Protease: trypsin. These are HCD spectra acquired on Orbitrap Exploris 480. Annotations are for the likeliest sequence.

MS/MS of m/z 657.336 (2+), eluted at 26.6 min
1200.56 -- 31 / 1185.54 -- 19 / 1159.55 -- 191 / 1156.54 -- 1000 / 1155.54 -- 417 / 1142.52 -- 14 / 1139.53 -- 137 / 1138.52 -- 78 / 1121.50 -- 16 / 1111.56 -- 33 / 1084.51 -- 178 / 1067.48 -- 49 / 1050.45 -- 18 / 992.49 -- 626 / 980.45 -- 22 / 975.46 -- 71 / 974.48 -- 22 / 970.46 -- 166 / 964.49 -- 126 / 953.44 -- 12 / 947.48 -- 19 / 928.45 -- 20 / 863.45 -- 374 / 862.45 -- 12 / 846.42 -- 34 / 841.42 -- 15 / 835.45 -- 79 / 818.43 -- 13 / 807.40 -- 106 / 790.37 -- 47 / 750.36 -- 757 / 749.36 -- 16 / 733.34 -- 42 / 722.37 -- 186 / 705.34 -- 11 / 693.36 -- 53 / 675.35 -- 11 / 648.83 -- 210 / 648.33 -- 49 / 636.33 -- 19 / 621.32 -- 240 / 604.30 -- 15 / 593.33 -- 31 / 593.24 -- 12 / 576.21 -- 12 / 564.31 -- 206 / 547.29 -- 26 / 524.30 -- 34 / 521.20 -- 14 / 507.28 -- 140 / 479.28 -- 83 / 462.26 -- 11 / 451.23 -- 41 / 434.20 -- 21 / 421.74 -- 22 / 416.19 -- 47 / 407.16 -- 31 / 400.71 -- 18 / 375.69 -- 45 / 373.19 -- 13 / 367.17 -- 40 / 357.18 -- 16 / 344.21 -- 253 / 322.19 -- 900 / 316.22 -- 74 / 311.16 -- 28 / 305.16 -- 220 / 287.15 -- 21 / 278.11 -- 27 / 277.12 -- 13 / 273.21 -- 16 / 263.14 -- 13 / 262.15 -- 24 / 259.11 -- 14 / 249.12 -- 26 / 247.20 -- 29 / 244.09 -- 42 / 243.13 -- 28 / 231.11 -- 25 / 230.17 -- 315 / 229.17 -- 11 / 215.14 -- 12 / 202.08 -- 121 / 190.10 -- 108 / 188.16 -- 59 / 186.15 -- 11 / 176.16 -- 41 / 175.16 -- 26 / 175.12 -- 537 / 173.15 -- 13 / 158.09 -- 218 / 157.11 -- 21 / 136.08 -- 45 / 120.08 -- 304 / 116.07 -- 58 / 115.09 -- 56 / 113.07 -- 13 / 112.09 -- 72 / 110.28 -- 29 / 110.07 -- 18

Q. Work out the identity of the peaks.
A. y2 (322.19) | b4 (750.36) | b6 (992.49) | y1 (175.12) | b5 (863.45) | whole tag (230.17) | imm F (120.08) | b1 (344.21) | b3 (621.32) | y2-NH3 (305.16) | y1-NH3 (158.09) | precursor-NH3++ (648.83) | y4 (564.31) | a4 (722.37) | y7 (970.46) | b2 (507.28) | a6 (964.49) | y6 (807.40) | a2 (479.28) | a5 (835.45) | a1 (316.22) | imm R-NH3 (112.09) | b6-NH3 (975.46) | y5 (693.36) | precursor-H2O++ (648.33) | y6-NH3 (790.37) | imm Y (136.08) | b4-NH3 (733.34) | internal-NE (244.09) | y3 (451.23) | b5-NH3 (846.42) | a3 (593.33) | internal-YNE (407.16) | internal-EL (243.13) | internal-YN (278.11) | y4-NH3 (547.29) | internal-EF-CO (249.12) | b6-H2O (974.48) | y3-NH3 (434.20) | y1-H2O (157.11) | internal-NEL (357.18) | internal-EF-H2O (259.11) | internal-EF (277.12) | internal-EL-CO (215.14) | y7-NH3 (953.44) | y5-H2O (675.35)

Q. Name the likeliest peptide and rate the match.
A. (tmt)-NYNELEFR
P(correct): 0.99
Not ruled out: none close